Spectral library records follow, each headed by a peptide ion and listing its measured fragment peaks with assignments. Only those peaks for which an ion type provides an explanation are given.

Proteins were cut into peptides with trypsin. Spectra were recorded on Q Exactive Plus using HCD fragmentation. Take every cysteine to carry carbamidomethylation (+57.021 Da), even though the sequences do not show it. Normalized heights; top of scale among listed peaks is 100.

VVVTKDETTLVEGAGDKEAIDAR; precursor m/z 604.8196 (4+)
171.148 (rel. 100) <a2>
175.119 (rel. 36) <y1>
199.143 (rel. 63) <b2>
246.156 (rel. 50) <y2>
286.139 (rel. 18) <VEG internal>
487.745 (rel. 16) <y9(2+)>
551.776 (rel. 59) <y11(2+)>
607.294 (rel. 26) <y12-H2O(2+)>
616.299 (rel. 34) <y12(2+)>
665.831 (rel. 38) <y13(2+)>
666.332 (rel. 42) <y13(2+) 13C>
674.342 (rel. 100) <y6>
802.440 (rel. 37) <y7>
945.468 (rel. 21) <y18(2+)>
955.511 (rel. 20) <b9-H2O>
973.516 (rel. 20) <b9>
974.491 (rel. 27) <y9>
1102.556 (rel. 25) <y11>
1231.579 (rel. 17) <y12>
Confidence: almost certain, 99%